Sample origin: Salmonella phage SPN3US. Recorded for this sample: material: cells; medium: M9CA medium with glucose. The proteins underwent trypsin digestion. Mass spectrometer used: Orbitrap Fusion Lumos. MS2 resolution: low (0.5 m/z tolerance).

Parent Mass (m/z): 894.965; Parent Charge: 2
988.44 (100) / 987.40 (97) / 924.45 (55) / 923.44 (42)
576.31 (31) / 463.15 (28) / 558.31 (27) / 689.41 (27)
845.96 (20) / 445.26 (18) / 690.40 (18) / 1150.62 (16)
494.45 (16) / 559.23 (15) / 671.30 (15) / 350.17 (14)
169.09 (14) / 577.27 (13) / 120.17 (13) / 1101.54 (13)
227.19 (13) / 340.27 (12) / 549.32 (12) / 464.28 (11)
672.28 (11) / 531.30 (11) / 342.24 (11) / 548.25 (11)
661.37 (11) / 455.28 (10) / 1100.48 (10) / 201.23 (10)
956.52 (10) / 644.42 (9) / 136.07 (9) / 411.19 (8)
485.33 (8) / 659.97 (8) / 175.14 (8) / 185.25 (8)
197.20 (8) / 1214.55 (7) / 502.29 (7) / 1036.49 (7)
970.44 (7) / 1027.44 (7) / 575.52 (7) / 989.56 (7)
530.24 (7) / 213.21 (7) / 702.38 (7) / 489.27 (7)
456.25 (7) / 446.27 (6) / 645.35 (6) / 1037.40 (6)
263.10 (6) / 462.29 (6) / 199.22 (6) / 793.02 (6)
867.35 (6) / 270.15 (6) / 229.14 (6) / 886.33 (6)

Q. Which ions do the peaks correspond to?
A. 175.14: y1 +R, 549.32: y5, 987.40: y9, 494.45: y9 2+, 1100.48: y10 +I, 201.23: b2 +LS, 463.15: b4 +FD, 576.31: b5 +I, 689.41: b6 +L, 229.14: y2-NH3, 531.30: y5-H2O, 970.44: y9-NH3, 485.33: y9-H2O 2+, 445.26: b4-H2O, 558.31: b5-H2O, 671.30: b6-H2O, 548.25: a5, 661.37: a6, 120.17: imm F, 446.27: b4-H2O 13C, 464.28: b4 13C, 577.27: b5 13C

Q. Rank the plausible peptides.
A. LSFDILIPPEDVM[Oxidation]GAR
Confidence in the match: very strong

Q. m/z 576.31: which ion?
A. You are looking at b5 at m/z 576.31, which corresponds to the first 5 residues (LSFDI), charge 1+.

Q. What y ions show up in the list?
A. y1, y5, y9 and y10.